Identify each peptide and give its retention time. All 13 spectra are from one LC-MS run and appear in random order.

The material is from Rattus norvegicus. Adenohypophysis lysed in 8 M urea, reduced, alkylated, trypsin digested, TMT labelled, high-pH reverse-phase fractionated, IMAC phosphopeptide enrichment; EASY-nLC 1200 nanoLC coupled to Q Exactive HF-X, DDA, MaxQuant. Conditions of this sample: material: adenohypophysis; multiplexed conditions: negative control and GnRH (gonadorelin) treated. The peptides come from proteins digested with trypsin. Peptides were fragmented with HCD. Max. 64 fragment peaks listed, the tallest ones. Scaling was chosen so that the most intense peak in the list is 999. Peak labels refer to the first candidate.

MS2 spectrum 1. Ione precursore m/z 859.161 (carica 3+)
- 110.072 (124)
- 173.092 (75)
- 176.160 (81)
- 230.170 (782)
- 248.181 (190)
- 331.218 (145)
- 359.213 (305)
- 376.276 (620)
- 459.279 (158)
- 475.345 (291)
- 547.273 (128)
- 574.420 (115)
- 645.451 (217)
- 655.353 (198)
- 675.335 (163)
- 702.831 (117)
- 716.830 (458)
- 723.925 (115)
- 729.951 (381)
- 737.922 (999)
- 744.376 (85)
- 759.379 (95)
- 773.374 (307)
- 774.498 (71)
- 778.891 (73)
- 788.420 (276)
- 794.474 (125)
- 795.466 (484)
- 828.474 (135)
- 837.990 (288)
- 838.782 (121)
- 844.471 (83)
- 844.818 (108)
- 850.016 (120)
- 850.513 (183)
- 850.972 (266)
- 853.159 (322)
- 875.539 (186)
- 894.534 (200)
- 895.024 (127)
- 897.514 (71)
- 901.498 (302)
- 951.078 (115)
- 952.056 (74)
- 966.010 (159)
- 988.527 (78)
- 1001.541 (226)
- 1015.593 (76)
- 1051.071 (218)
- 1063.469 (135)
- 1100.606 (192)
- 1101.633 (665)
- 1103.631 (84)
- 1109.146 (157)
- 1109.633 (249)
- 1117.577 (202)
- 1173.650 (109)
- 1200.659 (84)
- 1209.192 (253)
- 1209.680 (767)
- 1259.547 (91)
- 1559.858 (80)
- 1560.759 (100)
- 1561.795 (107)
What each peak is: b9^2+ = 737.922; intact tag = 230.170; y8 = 1101.633; y1 = 376.276; y9^2+ = 729.951; precursor-H2O^3+ = 853.159; b1 = 359.213; b6 = 901.498; y2 = 475.345; y11^2+ = 837.990; b5 = 788.420; b11^2+ = 850.972; b14^2+ = 1001.541; b15^2+ = 1051.071; y4 = 645.451; b8 = 1117.577; y12^2+ = 894.534; b16^2+ = 1100.606; y6 = 875.539; b4 = 675.335; b13^2+ = 966.010; y16^2+ = 1109.146; a1 = 331.218; b3 = 547.273; y10^2+ = 794.474; y3 = 574.420; y13^2+ = 951.078; b7 = 988.527; y5 = 774.498
Assignment: (+229.16)-EGMQLISEK(+229.16)PETEAVVK(+229.16)
Conf.: confident, 99%
Elution time: 42.3 minutes

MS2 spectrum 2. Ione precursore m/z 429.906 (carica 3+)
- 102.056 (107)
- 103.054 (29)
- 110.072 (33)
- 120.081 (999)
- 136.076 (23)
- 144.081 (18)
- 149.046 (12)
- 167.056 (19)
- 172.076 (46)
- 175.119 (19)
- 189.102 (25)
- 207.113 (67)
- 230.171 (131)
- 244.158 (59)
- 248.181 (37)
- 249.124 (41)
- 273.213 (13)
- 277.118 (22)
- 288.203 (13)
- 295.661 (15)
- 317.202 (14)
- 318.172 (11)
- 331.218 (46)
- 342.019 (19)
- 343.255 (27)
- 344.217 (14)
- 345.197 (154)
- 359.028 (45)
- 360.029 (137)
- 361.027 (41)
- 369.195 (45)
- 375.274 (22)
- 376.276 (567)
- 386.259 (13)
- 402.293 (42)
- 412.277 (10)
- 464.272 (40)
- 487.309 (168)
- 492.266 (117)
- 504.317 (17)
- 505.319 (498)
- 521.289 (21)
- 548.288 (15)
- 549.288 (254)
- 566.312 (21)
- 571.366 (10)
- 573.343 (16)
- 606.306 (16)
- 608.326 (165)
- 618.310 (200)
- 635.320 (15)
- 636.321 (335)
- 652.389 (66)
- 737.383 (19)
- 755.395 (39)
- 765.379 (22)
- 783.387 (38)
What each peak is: F immonium = 120.081; y1 = 376.276; y2 = 505.319; b4 = 636.321; b3 = 549.288; b4-H2O = 618.310; y2-H2O = 487.309; a4 = 608.326; b1 = 345.197; intact tag = 230.171; b2 = 492.266; E immonium = 102.056; y3 = 652.389; y2-H2O^2+ = 244.158; int FE-CO = 249.124; a2 = 464.272; a5 = 755.395; b5 = 783.387; b5-H2O = 765.379; int FE = 277.118; a3 = 521.289; a1 = 317.202
Assignment: (+229.16)-DFGSFEK(+229.16)
Conf.: confident, 98%
Elution time: 36.7 minutes

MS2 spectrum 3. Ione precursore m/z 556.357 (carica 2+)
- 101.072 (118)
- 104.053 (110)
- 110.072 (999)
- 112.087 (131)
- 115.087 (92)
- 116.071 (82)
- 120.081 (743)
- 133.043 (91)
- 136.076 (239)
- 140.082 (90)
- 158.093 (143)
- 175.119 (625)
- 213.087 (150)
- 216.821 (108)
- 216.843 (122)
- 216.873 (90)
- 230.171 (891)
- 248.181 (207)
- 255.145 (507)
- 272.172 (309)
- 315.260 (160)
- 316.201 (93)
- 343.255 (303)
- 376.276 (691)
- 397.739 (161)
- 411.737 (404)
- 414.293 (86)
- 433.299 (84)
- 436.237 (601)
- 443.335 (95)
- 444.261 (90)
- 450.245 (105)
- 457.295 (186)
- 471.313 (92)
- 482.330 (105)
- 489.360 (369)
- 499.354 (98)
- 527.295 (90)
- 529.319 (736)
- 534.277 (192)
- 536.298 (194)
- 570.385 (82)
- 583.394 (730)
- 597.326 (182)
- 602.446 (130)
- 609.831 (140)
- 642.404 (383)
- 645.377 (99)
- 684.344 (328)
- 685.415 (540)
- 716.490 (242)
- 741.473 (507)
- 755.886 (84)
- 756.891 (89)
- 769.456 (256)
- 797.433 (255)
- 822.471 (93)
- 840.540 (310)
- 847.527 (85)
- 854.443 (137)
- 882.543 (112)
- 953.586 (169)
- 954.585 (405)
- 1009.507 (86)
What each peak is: intact tag = 230.171; b3 = 529.319; y5 = 583.394; y1 = 175.119; b5 = 741.473; y2-NH3 = 255.145; b4 = 642.404; b6 = 840.540; y2 = 272.172; b1 = 343.255; y7 = 769.456; a1 = 315.260; y1-NH3 = 158.093; R-NH3 immonium = 112.087; b2 = 414.293
Assignment: (+229.16)-LADIVVPR
Conf.: confident, 99%
Another precursor seems to contribute: (+229.16)-RLC(+57.02)PDISFFQR [z=3] - y3 = 450.245; b2 = 499.354; y5 = 684.344; y6 = 797.433; y8 = 1009.507
Elution time: 42.8 minutes

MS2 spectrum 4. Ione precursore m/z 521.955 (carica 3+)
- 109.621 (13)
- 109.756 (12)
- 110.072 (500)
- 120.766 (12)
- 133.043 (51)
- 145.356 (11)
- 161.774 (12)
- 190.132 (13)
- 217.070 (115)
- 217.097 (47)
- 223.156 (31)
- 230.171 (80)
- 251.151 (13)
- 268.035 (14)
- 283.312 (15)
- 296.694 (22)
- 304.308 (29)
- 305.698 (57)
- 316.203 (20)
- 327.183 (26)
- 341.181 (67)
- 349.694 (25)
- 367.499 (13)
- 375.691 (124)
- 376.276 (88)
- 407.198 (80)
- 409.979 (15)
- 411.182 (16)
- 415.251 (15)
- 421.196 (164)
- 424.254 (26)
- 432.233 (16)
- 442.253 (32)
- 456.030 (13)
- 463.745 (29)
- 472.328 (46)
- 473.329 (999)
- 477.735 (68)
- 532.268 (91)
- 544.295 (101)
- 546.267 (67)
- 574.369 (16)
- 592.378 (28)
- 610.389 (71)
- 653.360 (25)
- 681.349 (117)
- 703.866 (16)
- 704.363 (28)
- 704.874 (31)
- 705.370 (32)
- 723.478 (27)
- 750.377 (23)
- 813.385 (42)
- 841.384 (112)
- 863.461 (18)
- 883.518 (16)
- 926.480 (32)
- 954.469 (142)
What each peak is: y2 = 473.329; H immonium = 110.072; b5^2+ = 421.196; b6 = 954.469; b4 = 681.349; b5 = 841.384; b3 = 544.295; y1 = 376.276; intact tag = 230.171; y3 = 610.389; b6^2+ = 477.735; b4^2+ = 341.181; b7^2+ = 546.267; y3^2+ = 305.698; C(cam) immonium = 133.043; a5 = 813.385; y5^2+ = 442.253; int LH-CO = 223.156; y3-H2O = 592.378; y4 = 723.478; a4 = 653.360; int HC(+57.02)L = 411.182; b2 = 415.251; int LH = 251.151
Assignment: (+229.16)-GQEHC(+57.02)LHPK(+229.16)
Conf.: confident, 99%
Elution time: 10.3 minutes

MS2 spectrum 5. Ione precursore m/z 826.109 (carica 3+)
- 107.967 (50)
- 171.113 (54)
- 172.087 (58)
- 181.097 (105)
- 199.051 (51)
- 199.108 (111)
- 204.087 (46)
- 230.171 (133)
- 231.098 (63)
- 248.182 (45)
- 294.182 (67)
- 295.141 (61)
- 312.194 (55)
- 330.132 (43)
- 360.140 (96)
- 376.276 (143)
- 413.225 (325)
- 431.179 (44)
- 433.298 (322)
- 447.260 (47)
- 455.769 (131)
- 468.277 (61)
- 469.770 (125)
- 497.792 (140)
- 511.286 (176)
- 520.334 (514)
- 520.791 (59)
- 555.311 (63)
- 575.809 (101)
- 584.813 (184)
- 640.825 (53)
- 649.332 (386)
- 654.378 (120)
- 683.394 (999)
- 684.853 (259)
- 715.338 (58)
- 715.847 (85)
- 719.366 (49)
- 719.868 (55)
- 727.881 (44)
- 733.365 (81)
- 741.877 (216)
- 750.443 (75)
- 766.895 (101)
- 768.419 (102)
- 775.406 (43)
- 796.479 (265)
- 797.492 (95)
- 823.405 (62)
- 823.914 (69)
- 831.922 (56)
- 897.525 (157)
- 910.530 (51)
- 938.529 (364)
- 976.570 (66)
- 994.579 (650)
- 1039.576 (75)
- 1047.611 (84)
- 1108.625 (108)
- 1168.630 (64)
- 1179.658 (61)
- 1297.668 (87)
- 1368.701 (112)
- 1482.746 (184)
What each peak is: y4 = 683.394; y7 = 994.579; y3 = 520.334; b10^2+ = 649.332; b7 = 938.529; b6^2+ = 413.225; y2 = 433.298; y5 = 796.479; b11^2+ = 684.853; b12^2+ = 741.877; b9^2+ = 584.813; b12 = 1482.746; b8-H2O^2+ = 511.286; y6 = 897.525; y1 = 376.276; y7^2+ = 497.792; intact tag = 230.171; b7^2+ = 469.770; b4 = 654.378; b11 = 1368.701; int PT = 199.108; y8 = 1108.625; int PT-H2O = 181.097; b5 = 768.419; b9-H2O^2+ = 575.809; int TEE = 360.140; b10 = 1297.668; b12-NH3^2+ = 733.365; b8 = 1039.576; int PTI-H2O = 294.182; y7-H2O = 976.570; b9 = 1168.630; int TE = 231.098; b3 = 555.311; b2 = 468.277; y9 = 1179.658; b14-H2O^2+ = 831.922; int PTI = 312.194; int GI = 171.113; b10-NH3^2+ = 640.825; a7 = 910.530; int TEEA = 431.179; int EEA = 330.132
Assignment: (+229.16)-THSVNGITEEANPTIYSGK(+229.16)
Conf.: confident, 99%
Elution time: 31.9 minutes

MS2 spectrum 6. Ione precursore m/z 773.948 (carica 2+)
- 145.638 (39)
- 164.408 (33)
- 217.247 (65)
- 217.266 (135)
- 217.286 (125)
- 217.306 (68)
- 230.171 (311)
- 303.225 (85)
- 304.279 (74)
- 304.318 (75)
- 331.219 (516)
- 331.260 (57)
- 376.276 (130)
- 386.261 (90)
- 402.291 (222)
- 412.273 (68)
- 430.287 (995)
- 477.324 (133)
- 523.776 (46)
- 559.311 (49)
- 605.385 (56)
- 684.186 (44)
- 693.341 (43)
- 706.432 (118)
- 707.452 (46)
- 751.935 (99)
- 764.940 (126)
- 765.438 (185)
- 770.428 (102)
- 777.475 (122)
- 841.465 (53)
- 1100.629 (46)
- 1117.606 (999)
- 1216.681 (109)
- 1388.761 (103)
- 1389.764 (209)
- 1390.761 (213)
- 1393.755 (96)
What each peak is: y8 = 1117.606; b2 = 430.287; b1 = 331.219; intact tag = 230.171; a2 = 402.291; precursor-NH3^2+ = 765.438; y2 = 477.324; y1 = 376.276; precursor-H2O^2+ = 764.940; y5 = 777.475; y4 = 706.432; y9 = 1216.681; b5 = 770.428; a1 = 303.225; b2-H2O = 412.273; y3 = 605.385; b6 = 841.465; y8^2+ = 559.311
Assignment: (+229.16)-TVPNEATQTK(+229.16)
Conf.: confident, 99%
Elution time: 20.2 minutes

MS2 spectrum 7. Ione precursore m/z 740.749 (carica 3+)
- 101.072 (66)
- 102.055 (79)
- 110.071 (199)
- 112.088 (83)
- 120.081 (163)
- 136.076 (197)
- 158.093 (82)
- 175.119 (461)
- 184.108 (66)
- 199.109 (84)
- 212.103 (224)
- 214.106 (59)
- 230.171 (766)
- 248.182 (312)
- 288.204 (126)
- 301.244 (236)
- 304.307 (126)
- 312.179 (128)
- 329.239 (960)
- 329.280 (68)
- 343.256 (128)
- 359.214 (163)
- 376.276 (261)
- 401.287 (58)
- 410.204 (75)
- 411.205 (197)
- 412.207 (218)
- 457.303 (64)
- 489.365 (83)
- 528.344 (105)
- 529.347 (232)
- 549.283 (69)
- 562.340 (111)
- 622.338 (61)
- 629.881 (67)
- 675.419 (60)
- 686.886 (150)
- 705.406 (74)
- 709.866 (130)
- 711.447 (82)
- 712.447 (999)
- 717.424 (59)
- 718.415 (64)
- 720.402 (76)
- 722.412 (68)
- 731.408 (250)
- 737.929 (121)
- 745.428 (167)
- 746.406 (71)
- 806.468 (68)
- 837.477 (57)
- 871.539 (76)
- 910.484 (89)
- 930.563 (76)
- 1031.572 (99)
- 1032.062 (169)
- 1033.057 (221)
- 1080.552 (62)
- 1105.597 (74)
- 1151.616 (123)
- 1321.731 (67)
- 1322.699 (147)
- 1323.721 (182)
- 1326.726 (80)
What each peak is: intact tag = 230.171; y1 = 175.119; b4 = 731.408; y11^2+ = 745.428; b1 = 343.256; y2 = 288.204; b9^2+ = 737.929; b12^2+ = 910.484; R-NH3 immonium = 112.088; y1-NH3 = 158.093; E immonium = 102.055; y6 = 746.406; b7^2+ = 629.881; y3 = 401.287
Assignment: (+229.16)-IC(+57.02)IDK(+229.16)GLTDESEILR
Conf.: confident, 99%
Elution time: 45.5 minutes

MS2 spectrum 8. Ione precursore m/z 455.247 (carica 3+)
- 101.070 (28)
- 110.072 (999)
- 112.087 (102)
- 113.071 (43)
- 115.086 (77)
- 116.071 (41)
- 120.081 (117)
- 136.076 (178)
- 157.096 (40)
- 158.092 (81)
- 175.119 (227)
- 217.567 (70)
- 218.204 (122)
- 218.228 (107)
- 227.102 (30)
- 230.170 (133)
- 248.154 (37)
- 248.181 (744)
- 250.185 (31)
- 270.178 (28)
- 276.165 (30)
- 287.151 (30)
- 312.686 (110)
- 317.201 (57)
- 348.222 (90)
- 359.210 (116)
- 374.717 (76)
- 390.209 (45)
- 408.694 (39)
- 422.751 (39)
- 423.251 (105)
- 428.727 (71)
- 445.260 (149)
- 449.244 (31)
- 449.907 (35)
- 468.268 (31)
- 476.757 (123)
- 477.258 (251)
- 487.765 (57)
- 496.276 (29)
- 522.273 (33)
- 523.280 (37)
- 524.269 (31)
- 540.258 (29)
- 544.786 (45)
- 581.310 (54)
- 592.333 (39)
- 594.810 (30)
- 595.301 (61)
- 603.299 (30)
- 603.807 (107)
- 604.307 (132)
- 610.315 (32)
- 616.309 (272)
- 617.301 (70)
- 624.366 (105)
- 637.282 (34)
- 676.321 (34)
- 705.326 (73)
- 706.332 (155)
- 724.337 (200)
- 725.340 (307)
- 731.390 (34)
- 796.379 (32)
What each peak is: y5 = 616.309; y1 = 175.119; b2 = 445.260; intact tag = 230.170; F immonium = 120.081; R-NH3 immonium = 112.087; y1-NH3 = 158.092; b4^2+ = 374.717; b1 = 317.201; b6^2+ = 487.765; b7^2+ = 544.786; y3 = 390.209; b3 = 592.333; y8^2+ = 524.269; precursor-H2O^3+ = 449.244; y2 = 276.165; Q immonium = 101.070
Assignment: (+229.16)-SQFRPENTR
Conf.: confident, 99%
Elution time: 11.6 minutes

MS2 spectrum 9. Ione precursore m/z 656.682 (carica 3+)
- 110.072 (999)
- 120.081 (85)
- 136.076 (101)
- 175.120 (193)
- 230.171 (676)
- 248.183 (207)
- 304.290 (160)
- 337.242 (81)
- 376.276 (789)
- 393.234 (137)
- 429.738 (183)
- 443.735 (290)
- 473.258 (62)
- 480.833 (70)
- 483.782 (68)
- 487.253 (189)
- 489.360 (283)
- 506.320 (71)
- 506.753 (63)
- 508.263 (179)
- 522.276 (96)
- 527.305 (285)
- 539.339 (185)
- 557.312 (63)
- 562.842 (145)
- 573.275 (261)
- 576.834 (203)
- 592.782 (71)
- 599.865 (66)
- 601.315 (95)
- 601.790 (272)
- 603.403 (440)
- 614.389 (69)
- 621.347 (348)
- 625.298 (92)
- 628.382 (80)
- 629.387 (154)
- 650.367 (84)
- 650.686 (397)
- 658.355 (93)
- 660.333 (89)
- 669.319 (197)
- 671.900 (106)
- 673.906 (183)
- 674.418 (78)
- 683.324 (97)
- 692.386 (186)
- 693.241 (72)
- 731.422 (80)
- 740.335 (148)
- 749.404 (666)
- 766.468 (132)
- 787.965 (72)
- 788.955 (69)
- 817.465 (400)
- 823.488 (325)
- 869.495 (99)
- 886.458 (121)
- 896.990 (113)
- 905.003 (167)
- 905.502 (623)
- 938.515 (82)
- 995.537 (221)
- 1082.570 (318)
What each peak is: H immonium = 110.072; y1 = 376.276; intact tag = 230.171; b5 = 749.404; y3 = 603.403; b3 = 621.347; y5 = 823.488; y8 = 1082.570; b6^2+ = 443.735; y2 = 489.360; b10^2+ = 601.790; b9^2+ = 573.275; y7 = 995.537; b7^2+ = 487.253; b4 = 692.386; b2 = 508.263; b12^2+ = 740.335; b1 = 393.234; y4 = 766.468; b6 = 886.458; Y immonium = 136.076; b11^2+ = 683.324; y9-H2O^2+ = 601.315; y6 = 938.515; b10-H2O^2+ = 592.782; b8-H2O^2+ = 506.753
Assignment: (+229.16)-YDIAGHSGDGYNIK(+229.16)
Conf.: confident, 99%
Elution time: 31.7 minutes

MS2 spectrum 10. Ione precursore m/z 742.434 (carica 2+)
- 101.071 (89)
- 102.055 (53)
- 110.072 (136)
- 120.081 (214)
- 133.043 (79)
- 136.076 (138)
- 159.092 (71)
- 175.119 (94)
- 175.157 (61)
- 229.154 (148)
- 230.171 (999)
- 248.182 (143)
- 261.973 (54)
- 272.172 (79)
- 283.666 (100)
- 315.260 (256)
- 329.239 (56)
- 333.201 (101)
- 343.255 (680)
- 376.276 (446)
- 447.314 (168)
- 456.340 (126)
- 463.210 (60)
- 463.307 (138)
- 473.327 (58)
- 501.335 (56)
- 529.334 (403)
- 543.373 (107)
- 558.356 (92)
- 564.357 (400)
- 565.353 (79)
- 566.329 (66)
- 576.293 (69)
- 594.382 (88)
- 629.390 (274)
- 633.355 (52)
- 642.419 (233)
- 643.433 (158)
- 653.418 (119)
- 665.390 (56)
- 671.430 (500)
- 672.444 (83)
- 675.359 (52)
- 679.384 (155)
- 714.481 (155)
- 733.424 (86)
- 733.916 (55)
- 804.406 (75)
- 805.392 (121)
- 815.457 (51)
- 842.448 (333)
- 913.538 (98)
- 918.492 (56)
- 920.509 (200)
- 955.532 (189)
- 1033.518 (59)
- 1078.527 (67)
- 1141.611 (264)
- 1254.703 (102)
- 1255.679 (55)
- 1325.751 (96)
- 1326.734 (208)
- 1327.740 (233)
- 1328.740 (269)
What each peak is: intact tag = 230.171; b1 = 343.255; y1 = 376.276; b2 = 529.334; y3 = 564.357; y5 = 842.448; y7 = 1141.611; a1 = 315.260; b3 = 642.419; b5 = 920.509; y6 = 955.532; y4 = 679.384; Y immonium = 136.076; y2 = 463.307; precursor-H2O^2+ = 733.424; W immonium = 159.092; a2 = 501.335; precursor-NH3^2+ = 733.916
Assignment: (+229.16)-LWIYDTSK(+229.16)
Conf.: confident, 99%
Elution time: 46.8 minutes

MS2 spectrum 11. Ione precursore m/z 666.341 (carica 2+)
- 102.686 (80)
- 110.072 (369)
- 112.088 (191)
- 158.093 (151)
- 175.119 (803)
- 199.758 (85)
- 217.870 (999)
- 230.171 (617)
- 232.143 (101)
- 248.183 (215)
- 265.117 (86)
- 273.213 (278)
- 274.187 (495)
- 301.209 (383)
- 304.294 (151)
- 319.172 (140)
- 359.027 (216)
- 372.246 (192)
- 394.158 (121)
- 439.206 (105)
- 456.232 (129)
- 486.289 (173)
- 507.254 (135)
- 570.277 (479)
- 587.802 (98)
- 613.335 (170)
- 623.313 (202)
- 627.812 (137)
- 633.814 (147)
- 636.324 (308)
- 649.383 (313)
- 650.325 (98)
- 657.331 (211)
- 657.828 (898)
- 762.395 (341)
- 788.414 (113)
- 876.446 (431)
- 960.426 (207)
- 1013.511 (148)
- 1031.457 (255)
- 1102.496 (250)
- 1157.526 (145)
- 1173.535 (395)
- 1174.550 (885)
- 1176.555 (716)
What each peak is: precursor-NH3^2+ = 657.828; y1 = 175.119; intact tag = 230.171; y5 = 570.277; b6 = 876.446; b1 = 301.209; H immonium = 110.072; b5 = 762.395; a1 = 273.213; y9 = 1031.457; precursor-H2O^2+ = 657.331; y8 = 960.426; b2 = 372.246; R-NH3 immonium = 112.088; b3 = 486.289; y1-NH3 = 158.093; b7 = 1013.511; y3 = 319.172; b7^2+ = 507.254; y4 = 456.232; y4-NH3 = 439.206; y2 = 232.143
Assignment: (+229.16)-AANFENHSGR
Conf.: confident, 99%
Elution time: 11.2 minutes

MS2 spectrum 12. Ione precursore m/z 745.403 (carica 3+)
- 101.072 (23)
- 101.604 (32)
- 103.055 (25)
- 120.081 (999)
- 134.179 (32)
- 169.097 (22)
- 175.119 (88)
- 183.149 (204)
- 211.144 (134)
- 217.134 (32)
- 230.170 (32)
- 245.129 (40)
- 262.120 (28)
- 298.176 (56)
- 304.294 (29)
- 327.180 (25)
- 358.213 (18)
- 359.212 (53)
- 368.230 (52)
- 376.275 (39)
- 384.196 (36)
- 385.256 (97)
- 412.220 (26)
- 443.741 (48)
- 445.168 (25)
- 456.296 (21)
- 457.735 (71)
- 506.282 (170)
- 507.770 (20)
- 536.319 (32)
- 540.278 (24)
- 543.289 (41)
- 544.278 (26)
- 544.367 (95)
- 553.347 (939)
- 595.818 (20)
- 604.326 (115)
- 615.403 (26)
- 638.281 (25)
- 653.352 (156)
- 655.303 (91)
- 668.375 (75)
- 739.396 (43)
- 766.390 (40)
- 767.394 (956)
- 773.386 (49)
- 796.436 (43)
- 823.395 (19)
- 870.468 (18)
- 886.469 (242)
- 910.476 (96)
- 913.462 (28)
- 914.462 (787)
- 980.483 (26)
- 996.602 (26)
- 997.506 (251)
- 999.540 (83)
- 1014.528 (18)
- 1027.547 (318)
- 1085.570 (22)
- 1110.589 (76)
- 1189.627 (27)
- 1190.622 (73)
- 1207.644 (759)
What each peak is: F immonium = 120.081; b4 = 767.394; y5 = 553.347; b5 = 914.462; y11 = 1207.644; b6 = 1027.547; y9 = 997.506; a5 = 886.469; int LP-CO = 183.149; b2 = 506.282; b3 = 653.352; int LP = 211.144; y11^2+ = 604.326; y3 = 385.256; y8 = 910.476; int PLSNQD = 655.303; y1 = 175.119; y10 = 1110.589; y6 = 668.375; y11-NH3 = 1190.622; int PLS = 298.176; b1 = 359.212; y3-NH3 = 368.230; precursor-H2O^3+ = 739.396; y7 = 796.436; y5-NH3 = 536.319; intact tag = 230.170; int FN = 262.120; y11-H2O = 1189.627; int PLSN = 412.220; y9-NH3 = 980.483; int SNQD = 445.168; int PLSNQ = 540.278; Q immonium = 101.072; int PA = 169.097; y4 = 456.296; y11-NH3^2+ = 595.818; int FLP = 358.213
Assignment: (+229.16)-EFFNFLPLSNQDPAPIR
Conf.: confident, 99%
Elution time: 53.4 minutes

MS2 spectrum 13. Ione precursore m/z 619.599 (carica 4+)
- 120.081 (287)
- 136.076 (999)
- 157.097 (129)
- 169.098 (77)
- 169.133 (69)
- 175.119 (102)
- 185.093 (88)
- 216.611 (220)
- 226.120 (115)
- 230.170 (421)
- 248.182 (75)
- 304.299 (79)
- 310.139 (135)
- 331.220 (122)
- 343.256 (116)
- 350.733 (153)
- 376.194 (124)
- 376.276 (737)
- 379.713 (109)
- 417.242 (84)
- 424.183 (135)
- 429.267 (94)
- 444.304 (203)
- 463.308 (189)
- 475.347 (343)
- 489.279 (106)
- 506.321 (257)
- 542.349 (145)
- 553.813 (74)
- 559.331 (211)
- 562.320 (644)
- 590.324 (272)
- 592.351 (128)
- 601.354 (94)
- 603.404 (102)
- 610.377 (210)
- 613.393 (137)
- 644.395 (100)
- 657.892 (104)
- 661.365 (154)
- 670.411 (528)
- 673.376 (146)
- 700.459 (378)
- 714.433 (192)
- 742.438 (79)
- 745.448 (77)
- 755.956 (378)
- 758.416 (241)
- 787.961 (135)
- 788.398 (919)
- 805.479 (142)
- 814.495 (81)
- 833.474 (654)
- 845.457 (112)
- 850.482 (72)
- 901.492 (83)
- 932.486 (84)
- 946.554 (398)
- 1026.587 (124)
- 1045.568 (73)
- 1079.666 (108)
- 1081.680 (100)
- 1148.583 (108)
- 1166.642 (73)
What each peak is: Y immonium = 136.076; y1 = 376.276; b6 = 833.474; y8^2+ = 562.320; b5 = 670.411; intact tag = 230.170; b7 = 946.554; y4 = 700.459; y2 = 475.347; y4^2+ = 350.733; b3 = 542.349; a6 = 805.479; b4 = 613.393; int PPD = 310.139; int PPDN = 424.183; int GV = 157.097; y7 = 1026.587; int PQ = 226.120; y3 = 603.404; b2 = 429.267; int SP = 185.093; y5 = 814.495; y8-NH3^2+ = 553.813; b9 = 1166.642
Assignment: (+229.16)-AQIAGYLYGVSPPDNPQVK(+229.16)
Conf.: confident, 99%
Elution time: 46.8 minutes